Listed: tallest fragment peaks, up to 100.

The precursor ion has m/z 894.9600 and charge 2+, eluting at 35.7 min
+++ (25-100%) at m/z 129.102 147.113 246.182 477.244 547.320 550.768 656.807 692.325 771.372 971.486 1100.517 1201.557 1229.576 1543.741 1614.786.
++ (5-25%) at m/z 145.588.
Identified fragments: {"147.113": "y1 +K", "246.182": "y2 +V", "771.372": "b7", "971.486": "b9 +SL", "1100.517": "b10 +E", "550.768": "b10²⁺", "1229.576": "b11 +E", "1543.741": "b15", "129.102": "y1-H2O", "1614.786": "y16-H2O", "477.244": "b9-H2O²⁺", "656.807": "b12-H2O²⁺", "692.325": "b13-H2O²⁺"}
Call: RTENQAASLEETAAAVK, 0.90
Monoisotopic mass: 1787.9014 Da
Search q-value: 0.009
From protein: Methyl-accepting chemotaxis sensory transducer (HYPDE_38533, N0BFX9)
Location: 502-518
Order not shown by the fragments: R1-A7, S8-L9, T12-A15

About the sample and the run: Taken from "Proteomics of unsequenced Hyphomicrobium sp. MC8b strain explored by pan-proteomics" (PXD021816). Material from Hyphomicrobium sp. MC8b was analysed. The sample: strain: MC8b; material: cells; medium: mineral minimal medium; time: exponential phase; genome: PRJEB40967. The sample was digested using trypsin. MS instrument: Q Exactive HF.